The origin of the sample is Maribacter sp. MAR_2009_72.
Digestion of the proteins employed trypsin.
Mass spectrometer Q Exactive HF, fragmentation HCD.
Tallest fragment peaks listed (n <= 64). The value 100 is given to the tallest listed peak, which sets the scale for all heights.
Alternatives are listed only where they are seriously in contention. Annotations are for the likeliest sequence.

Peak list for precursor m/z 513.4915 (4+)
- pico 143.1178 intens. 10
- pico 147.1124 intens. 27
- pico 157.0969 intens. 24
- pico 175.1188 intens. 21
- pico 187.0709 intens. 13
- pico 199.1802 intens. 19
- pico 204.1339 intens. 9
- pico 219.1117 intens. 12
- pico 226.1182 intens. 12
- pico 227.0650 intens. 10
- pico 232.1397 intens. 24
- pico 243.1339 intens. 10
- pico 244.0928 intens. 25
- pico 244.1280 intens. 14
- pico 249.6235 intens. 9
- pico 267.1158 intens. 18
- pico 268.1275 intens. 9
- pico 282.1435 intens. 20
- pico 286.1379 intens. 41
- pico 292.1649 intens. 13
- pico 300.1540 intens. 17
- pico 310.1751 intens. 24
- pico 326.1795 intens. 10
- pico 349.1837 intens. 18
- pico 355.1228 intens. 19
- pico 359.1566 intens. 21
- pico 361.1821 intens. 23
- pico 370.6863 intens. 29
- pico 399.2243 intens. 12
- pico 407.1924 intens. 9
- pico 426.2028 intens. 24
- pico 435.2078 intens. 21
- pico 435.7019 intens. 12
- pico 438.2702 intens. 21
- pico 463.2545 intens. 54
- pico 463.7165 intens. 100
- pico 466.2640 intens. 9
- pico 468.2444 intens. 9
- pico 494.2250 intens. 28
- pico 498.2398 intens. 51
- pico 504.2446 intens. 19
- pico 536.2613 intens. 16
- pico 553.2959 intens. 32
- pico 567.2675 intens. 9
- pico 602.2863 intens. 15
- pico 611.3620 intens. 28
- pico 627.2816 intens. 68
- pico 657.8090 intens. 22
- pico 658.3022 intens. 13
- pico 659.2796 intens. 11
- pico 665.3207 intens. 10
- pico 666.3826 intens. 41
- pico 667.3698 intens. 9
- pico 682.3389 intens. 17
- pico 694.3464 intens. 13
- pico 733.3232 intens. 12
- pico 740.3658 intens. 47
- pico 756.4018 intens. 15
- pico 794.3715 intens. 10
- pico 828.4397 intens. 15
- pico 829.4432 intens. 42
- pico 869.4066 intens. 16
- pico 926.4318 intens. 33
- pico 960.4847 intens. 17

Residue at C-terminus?
Lysine, symbol K.

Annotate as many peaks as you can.
mz,ion
147.11,y1+
310.18,y2+
438.27,y3+
553.30,y4+
666.38,y5+
829.44,y6+
960.48,y7+
602.29,y9++
292.16,b2+
407.19,b3+
494.23,b4+
657.81,y10-NH3++

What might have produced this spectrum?
1) YKDSPEQDQMYIDKYK	0.99

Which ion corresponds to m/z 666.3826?
The peak at m/z 666.3826 is y5+: the last 5 residues (IDKYK), charge 1+.